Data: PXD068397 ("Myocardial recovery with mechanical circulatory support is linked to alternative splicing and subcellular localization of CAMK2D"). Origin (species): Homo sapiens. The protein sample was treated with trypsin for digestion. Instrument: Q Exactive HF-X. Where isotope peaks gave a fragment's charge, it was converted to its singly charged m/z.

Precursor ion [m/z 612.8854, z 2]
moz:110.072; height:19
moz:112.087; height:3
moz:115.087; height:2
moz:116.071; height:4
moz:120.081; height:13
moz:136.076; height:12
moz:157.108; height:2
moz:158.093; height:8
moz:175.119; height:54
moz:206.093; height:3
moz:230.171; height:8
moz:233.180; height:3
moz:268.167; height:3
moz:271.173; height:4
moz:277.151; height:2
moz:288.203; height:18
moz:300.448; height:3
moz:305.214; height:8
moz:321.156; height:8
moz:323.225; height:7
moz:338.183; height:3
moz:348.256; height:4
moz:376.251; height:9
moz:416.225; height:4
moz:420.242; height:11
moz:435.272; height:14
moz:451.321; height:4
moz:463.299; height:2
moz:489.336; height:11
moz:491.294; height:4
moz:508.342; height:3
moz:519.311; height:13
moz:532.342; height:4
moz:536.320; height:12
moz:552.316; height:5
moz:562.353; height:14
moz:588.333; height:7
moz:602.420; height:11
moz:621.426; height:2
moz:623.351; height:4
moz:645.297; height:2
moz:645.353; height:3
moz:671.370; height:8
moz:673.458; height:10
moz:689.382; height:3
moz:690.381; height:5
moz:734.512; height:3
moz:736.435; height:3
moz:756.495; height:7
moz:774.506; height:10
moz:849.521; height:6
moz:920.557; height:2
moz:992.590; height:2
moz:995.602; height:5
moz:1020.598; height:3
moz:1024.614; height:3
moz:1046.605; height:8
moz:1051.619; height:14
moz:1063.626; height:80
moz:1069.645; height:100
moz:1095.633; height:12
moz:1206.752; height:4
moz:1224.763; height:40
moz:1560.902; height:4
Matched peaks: 175.12 y1 +R, 338.18 y2 +Y, 552.32 y4 +TL, 623.35 y5 +A, 736.44 y6 +L, 849.52 y7 +L, 376.25 b1 +[TMTpro]-A, 489.34 b2 +L, 602.42 b3 +L, 673.46 b4 +A, 774.51 b5 +T, 157.11 y1-H2O, 158.09 y1-NH3, 321.16 y2-NH3, 756.50 b5-H2O, 348.26 a1, 1224.76 prec, 112.09 imm R-NH3, 136.08 imm Y, 305.21 intact tag
Candidate: [TMTpro]-ALLATLYR (prob. 0.99)
PTMs: a TMTpro tag on the N-terminus
Formula: C51[13C]7H98N12[15N]2O14
Calculated monoisotopic mass: 1223.7562 Da
Precursor error: -0.0 ppm
Bond coverage: 7 of 7
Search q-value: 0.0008
Species: Homo sapiens